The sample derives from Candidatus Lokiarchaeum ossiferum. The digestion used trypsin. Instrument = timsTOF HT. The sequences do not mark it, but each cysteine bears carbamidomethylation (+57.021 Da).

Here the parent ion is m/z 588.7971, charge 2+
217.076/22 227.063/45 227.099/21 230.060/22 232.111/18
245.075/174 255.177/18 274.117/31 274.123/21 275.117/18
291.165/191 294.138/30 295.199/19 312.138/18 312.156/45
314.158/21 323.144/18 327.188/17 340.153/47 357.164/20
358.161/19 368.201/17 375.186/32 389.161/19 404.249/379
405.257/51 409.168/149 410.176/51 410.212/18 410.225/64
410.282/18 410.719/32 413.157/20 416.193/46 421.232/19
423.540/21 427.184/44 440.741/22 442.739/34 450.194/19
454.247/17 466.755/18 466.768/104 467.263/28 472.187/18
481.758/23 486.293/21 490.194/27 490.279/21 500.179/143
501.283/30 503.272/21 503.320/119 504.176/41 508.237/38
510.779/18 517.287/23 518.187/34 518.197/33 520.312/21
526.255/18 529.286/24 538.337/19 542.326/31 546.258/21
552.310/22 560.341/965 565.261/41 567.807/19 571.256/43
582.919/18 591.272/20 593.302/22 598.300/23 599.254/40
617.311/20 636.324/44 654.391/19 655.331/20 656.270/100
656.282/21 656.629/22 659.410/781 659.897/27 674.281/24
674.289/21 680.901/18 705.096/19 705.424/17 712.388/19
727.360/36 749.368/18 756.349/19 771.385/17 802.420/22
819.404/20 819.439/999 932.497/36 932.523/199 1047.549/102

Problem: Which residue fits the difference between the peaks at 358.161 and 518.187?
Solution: Observed difference: 160.026. Matching residue: cysteine (C) with carbamidomethylation. Residue mass: 160.031.

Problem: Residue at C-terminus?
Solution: Lysine (K).

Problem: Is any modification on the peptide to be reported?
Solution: No reportable modification.

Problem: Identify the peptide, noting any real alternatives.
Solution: EDICVGVLSGK (confident, 99%)

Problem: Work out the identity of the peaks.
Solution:
- 227.063: b2-H2O
- 245.075: b2
- 274.123: int(IC)
- 291.165: y3
- 340.153: b3-H2O
- 358.161: b3
- 404.249: y4
- 410.225: y8++
- 416.193: int(CVGV)
- 466.768: y9++
- 486.293: y5-NH3
- 490.194: a4
- 500.179: b4-H2O
- 503.320: y5
- 518.187: b4
- 542.326: y6-H2O
- 560.341: y6
- 599.254: b5-H2O
- 656.270: b6-H2O
- 659.410: y7
- 674.281: b6
- 802.420: y8-NH3
- 819.439: y8
- 932.523: y9
- 1047.549: y10